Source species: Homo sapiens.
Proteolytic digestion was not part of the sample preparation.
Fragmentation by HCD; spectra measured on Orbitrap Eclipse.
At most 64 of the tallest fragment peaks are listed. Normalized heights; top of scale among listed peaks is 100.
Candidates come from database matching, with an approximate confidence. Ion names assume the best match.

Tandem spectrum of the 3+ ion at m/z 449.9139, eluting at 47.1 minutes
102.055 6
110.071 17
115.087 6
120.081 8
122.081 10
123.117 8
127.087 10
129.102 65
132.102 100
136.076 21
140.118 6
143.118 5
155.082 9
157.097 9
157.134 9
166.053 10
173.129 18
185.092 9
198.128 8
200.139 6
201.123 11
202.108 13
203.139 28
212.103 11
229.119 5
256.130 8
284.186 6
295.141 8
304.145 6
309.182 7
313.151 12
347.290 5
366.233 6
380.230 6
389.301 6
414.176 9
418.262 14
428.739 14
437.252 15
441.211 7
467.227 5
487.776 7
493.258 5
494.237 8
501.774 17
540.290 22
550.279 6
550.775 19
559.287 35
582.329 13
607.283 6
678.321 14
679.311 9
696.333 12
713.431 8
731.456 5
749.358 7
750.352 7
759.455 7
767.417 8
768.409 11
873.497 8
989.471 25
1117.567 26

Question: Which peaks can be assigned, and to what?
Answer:
mz,ion
132.102,y1
759.455,b6
380.230,b6²⁺
873.497,b7
437.252,b7²⁺
501.774,b8²⁺
1117.567,b9
559.287,b9²⁺
428.739,b7-NH3²⁺
493.258,b8-NH3²⁺
550.279,b9-H2O²⁺
550.775,b9-NH3²⁺
731.456,a6
102.055,imm. E
136.076,imm. Y

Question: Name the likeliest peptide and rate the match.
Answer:
- KPRITYNEDVL: 99%

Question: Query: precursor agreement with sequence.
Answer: Using the theoretical m/z of 449.9137, one obtains an error of +0.3 ppm.

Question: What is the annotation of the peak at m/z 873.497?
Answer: The annotation at m/z 873.497 is b7, which stands for the first 7 residues (KPRITYN), charge 1+.

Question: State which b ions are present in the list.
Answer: b6, b7, b8 and b9.